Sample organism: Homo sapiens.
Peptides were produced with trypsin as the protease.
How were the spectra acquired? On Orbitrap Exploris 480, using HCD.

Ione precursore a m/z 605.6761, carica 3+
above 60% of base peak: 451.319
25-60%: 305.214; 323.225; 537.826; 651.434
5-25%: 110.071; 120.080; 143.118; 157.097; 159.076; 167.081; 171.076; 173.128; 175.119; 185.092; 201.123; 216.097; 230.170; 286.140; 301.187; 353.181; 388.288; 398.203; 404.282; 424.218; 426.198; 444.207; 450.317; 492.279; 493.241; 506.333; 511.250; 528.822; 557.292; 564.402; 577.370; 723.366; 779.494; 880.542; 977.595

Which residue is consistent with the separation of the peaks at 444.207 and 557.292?
Taking the difference yields 113.085, in agreement with leucine or isoleucine (L/I), residue mass 113.084.

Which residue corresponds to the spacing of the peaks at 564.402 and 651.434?
The difference is 87.032, which corresponds to serine (S), residue mass 87.032.

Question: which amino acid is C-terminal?
K = lysine.

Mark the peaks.
451.319 is y1 +K(+304.21), 564.402 is y2 +L, 651.434 is y3 +S, 779.494 is y5 +GA, 880.542 is y6 +T, 977.595 is y7 +P, 537.826 is y8 2+ +P, 159.076 is b2 +TG, 216.097 is b3 +G, 444.207 is b5 +LD, 557.292 is b6 +L, 528.822 is y8-H2O 2+, 426.198 is b5-H2O, 723.366 is b8-H2O, 157.097 is internal PS-CO, 167.081 is internal PS-H2O, 173.128 is internal SL-CO, 185.092 is internal PS, 201.123 is internal SL, 286.140 is internal GLD, 353.181 is internal PPTG, 424.218 is internal PPTGA, 511.250 is internal PPTGAS, 305.214 is cleaved tag

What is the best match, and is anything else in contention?
1. TGGLDLPSPPTGASLK(+304.21): very high

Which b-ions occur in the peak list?
b2, b3, b5 and b6.

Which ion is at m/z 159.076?
The ion b2 gives the peak at m/z 159.076; it corresponds to the first 2 residues (TG), charge 1+.

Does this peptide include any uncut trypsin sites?
No site was missed.